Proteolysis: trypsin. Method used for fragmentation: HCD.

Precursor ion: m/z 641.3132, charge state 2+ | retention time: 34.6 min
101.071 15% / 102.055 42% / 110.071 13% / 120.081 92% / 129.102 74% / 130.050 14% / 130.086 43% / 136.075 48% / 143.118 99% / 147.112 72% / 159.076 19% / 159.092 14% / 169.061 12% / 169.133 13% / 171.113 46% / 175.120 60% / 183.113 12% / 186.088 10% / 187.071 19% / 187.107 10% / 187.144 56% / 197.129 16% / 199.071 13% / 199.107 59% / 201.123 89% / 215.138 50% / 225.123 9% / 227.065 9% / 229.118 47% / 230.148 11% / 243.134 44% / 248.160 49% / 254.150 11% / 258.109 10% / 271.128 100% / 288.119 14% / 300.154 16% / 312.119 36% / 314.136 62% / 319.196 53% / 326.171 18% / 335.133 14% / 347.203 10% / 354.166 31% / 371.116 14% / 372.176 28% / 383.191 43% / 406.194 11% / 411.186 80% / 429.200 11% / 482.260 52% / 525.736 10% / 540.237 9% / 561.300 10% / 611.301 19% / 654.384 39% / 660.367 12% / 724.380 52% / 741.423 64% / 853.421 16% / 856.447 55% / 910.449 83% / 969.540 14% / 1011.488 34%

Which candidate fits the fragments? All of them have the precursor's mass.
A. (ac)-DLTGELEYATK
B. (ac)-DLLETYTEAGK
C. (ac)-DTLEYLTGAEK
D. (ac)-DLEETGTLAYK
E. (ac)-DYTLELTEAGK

Option A. b and y ions with a match: 12 for A, 3 for B, 3 for C, 3 for D and 1 for E.

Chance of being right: 99%
Peak annotations:
102.055 → imm E
129.102 → y1-H2O
130.050 → a1
130.086 → y1-NH3
136.075 → imm Y
147.112 → y1
230.148 → y2-H2O
243.134 → a2
248.160 → y2
271.128 → b2
288.119 → internal-TGE
300.154 → internal-GEL
319.196 → y3
354.166 → b3-H2O
372.176 → b3
406.194 → internal-LEY
411.186 → b4-H2O
429.200 → b4
482.260 → y4
611.301 → y5
724.380 → y6
853.421 → y7
910.449 → y8
1011.488 → y9